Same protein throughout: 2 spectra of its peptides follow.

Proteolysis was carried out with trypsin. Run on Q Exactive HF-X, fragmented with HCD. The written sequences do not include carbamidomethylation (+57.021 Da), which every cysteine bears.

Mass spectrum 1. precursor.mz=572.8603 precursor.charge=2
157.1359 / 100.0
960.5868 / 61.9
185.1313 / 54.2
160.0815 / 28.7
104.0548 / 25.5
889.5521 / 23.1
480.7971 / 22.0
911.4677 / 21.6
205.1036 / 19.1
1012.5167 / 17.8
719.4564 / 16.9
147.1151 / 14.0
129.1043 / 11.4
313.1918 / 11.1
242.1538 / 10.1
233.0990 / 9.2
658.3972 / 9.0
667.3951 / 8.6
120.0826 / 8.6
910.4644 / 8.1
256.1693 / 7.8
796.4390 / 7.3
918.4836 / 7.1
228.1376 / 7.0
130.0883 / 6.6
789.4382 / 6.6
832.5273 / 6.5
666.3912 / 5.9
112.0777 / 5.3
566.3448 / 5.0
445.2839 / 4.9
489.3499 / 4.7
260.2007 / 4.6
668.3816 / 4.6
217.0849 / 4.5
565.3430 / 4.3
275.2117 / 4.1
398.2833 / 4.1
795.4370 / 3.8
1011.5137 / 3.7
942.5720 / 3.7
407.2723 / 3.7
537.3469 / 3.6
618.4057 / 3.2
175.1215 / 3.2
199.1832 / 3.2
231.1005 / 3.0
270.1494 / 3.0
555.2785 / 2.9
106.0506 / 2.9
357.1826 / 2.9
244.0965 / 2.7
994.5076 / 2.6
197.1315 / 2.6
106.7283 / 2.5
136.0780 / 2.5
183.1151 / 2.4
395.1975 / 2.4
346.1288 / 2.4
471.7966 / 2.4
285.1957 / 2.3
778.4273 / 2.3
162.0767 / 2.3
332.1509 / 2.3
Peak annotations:
m/z 147.1151: y1
m/z 275.2117: y2
m/z 489.3499: y4
m/z 832.5273: y7
m/z 889.5521: y8
m/z 960.5868: y9
m/z 480.7971: y9^2+
m/z 185.1313: b2
m/z 256.1693: b3
m/z 313.1918: b4
m/z 129.1043: y1-H2O
m/z 130.0883: y1-NH3
m/z 942.5720: y9-H2O
m/z 471.7966: y9-H2O^2+
m/z 157.1359: a2
m/z 285.1957: a4
m/z 231.1005: int. TE
m/z 242.1538: int. IAG
m/z 332.1509: int. TET
Putative peptide: AIAGLTETLKK (confidence 99%)

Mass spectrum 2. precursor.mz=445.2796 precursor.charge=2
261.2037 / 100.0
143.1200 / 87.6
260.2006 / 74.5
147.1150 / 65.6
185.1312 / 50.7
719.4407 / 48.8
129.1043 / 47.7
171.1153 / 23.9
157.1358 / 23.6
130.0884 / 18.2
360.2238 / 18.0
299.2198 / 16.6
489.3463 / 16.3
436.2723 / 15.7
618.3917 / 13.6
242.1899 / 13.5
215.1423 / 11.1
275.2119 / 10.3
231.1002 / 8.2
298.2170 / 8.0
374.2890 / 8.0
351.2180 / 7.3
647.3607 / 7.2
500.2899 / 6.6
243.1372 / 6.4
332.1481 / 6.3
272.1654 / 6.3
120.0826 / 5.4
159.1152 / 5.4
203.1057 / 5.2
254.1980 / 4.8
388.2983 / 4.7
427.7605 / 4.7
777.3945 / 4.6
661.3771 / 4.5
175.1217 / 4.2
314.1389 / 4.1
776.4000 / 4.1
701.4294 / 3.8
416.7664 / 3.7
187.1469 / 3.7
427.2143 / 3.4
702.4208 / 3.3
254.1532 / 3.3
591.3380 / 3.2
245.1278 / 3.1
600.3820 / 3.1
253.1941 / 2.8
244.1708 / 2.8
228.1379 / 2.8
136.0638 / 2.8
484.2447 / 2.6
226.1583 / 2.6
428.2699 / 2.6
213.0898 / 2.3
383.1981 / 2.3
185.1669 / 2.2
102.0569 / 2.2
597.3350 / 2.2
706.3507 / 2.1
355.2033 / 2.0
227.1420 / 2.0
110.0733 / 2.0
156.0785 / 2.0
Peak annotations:
m/z 147.1150: y1
m/z 275.2119: y2
m/z 388.2983: y3
m/z 489.3463: y4
m/z 618.3917: y5
m/z 719.4407: y6
m/z 360.2238: y6^2+
m/z 416.7664: y7^2+
m/z 171.1153: b2
m/z 272.1654: b3
m/z 129.1043: y1-H2O
m/z 130.0884: y1-NH3
m/z 600.3820: y5-H2O
m/z 701.4294: y6-H2O
m/z 702.4208: y6-NH3
m/z 351.2180: y6-H2O^2+
m/z 254.1532: b3-H2O
m/z 383.1981: b4-H2O
m/z 484.2447: b5-H2O
m/z 597.3350: b6-H2O
m/z 143.1200: a2
m/z 244.1708: a3
m/z 436.2723: prec-H2O^2+
m/z 187.1469: int. LT-CO
m/z 203.1057: int. TE-CO
m/z 213.0898: int. TE-H2O
m/z 215.1423: int. LT
m/z 231.1002: int. TE
m/z 242.1899: int. LK
m/z 314.1389: int. TET-H2O
m/z 332.1481: int. TET
m/z 102.0569: immonium E
Putative peptide: GLTETLKK (confidence 99%)

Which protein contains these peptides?
Phosphocarrier protein HPr (ptsH, A0A1D2KKG1, Brochothrix thermosphacta).

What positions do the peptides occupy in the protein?
AIAGLTETLKK (73-83), GLTETLKK (76-83).

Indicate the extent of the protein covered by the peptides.
The peptides include 11 of the 88 residues of the protein (12%).